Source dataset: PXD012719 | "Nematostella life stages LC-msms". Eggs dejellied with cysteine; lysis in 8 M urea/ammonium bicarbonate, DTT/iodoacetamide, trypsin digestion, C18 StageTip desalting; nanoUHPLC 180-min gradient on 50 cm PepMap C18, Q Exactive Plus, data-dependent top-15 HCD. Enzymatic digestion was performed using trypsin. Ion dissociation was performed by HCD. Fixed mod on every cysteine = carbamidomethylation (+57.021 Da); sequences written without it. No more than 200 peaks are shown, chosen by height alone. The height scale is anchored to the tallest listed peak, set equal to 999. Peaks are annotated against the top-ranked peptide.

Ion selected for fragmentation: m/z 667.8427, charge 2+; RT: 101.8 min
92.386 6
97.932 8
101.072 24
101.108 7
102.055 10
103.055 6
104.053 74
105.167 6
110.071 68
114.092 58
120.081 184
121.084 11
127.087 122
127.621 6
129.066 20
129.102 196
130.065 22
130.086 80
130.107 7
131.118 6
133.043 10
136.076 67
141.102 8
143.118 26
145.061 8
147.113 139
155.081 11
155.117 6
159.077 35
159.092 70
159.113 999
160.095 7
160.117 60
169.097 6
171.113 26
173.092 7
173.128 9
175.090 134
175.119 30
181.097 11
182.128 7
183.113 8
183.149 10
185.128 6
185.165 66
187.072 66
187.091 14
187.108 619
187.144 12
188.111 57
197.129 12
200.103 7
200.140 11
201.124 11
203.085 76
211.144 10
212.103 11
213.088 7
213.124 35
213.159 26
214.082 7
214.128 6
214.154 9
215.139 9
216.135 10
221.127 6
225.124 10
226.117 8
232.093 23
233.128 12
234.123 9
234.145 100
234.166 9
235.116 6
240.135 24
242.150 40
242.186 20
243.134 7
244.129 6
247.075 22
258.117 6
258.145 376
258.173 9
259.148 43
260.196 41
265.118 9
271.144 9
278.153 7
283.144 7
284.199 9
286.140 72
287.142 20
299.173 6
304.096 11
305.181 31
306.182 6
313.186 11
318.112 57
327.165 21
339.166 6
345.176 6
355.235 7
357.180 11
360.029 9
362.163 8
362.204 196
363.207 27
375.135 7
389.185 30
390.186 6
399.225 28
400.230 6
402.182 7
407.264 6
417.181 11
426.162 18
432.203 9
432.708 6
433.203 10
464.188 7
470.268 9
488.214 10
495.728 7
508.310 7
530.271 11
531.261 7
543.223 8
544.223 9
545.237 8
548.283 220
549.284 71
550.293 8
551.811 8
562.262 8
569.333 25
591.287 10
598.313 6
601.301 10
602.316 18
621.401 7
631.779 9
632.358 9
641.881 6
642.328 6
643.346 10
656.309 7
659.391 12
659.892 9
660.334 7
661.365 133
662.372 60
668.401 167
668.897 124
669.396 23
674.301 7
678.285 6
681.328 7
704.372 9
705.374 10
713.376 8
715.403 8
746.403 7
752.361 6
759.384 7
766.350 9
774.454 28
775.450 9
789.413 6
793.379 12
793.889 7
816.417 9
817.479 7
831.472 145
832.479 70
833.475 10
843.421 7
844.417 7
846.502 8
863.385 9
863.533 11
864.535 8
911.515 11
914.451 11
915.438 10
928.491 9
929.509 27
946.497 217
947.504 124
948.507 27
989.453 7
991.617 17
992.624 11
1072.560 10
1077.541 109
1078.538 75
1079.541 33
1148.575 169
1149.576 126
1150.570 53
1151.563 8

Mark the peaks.
| m/z | ion |
|---|---|
| 101.07 | int(GA-CO) |
| 101.11 | Imm-K |
| 104.05 | Imm-M |
| 129.07 | int(GA) |
| 129.10 | y1-H2O |
| 130.09 | y1-NH3 |
| 130.11 | y1-H2O 13C |
| 143.12 | int(VA-CO) |
| 147.11 | y1 |
| 159.08 | int(AS) |
| 159.09 | Imm-W |
| 159.11 | a2 |
| 160.10 | Imm-W 13C |
| 160.12 | a2 13C |
| 169.10 | b2-H2O |
| 171.11 | int(VA) |
| 175.09 | int(AM-CO) |
| 187.11 | b2 |
| 188.11 | b2 13C |
| 203.09 | int(AM) |
| 216.14 | y2-H2O |
| 234.15 | y2 |
| 240.14 | b3-H2O |
| 247.08 | int(MD) |
| 258.15 | b3 |
| 259.15 | b3 13C |
| 284.20 | int(GLL) |
| 286.14 | int(DGL) |
| 287.14 | int(DGL) 13C |
| 304.10 | int(MDG) |
| 305.18 | y3 |
| 306.18 | y3 13C |
| 318.11 | int(AMD) |
| 345.18 | y4-NH3 |
| 362.20 | y4 |
| 363.21 | y4 13C |
| 375.14 | int(AMDG) |
| 389.19 | b4 |
| 390.19 | b4 13C |
| 399.23 | int(DGLL) |
| 400.23 | int(DGLL) 13C |
| 417.18 | int(VAMD) |
| 530.27 | y5-H2O |
| 531.26 | y5-NH3 |
| 543.22 | b6-H2O |
| 548.28 | y5 |
| 549.28 | y5 13C |
| 656.31 | b7-H2O |
| 661.37 | y6 |
| 662.37 | y6 13C |
| 774.45 | y7 |
| 831.47 | y8 |
| 832.48 | y8 13C |
| 833.48 | y8 13C2 |
| 928.49 | y9-H2O |
| 946.50 | y9 |
| 947.50 | y9 13C |
| 948.51 | y9 13C2 |
| 1077.54 | y10 |
| 1078.54 | y10 13C |
| 1079.54 | y10 13C2 |
| 1148.58 | y11 |
| 1149.58 | y11 13C |
| 1150.57 | y11 13C2 |
| 1151.56 | y11 13C3 |

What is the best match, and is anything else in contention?
SVAMDGLLWGASK
Estimated confidence: 99%